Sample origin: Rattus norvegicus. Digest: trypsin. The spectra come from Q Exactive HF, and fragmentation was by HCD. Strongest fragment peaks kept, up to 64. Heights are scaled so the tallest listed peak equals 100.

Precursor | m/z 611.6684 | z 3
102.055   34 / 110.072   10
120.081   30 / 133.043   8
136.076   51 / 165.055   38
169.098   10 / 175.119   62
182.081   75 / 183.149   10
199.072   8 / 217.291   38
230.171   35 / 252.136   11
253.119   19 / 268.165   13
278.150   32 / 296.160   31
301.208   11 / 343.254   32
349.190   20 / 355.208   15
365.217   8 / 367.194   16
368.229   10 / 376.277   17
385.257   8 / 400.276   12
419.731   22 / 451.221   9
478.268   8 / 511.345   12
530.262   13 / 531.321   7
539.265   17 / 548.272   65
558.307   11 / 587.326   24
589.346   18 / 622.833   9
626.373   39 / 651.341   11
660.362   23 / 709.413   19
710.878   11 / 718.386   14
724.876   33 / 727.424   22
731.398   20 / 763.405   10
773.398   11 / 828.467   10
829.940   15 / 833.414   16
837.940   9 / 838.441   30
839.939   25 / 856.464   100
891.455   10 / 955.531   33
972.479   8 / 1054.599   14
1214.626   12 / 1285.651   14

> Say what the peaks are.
{"175.119": "y1 +R", "385.257": "y3 +PI", "589.346": "y5 +GF", "718.386": "y6 +E", "833.414": "y7 +D", "587.326": "y10 2+ +ALR", "301.208": "b1 +[TMT6plex]-A", "400.276": "b2 +V", "531.321": "b3 +M", "660.362": "b4 +E", "731.398": "b5 +A", "558.307": "b8 2+ +LRD", "622.833": "b9 2+ +E", "651.341": "b10 2+ +G", "724.876": "b11 2+ +F", "773.398": "b12 2+ +P", "829.940": "b13 2+ +I", "368.229": "y3-NH3", "972.479": "y8-NH3", "1285.651": "y11-NH3", "102.055": "Imm-E", "120.081": "Imm-F", "230.171": "tag ion"}

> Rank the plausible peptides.
- [TMT6plex]-AVMEALRDEGFPIR (0.99)

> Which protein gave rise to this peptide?
Leucine-rich PPR motif-containing protein, mitochondrial (Lrpprc, Q5SGE0), residues 424 to 437.

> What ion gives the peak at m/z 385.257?
m/z 385.257 is y3: the last 3 residues (PIR), charge 1+.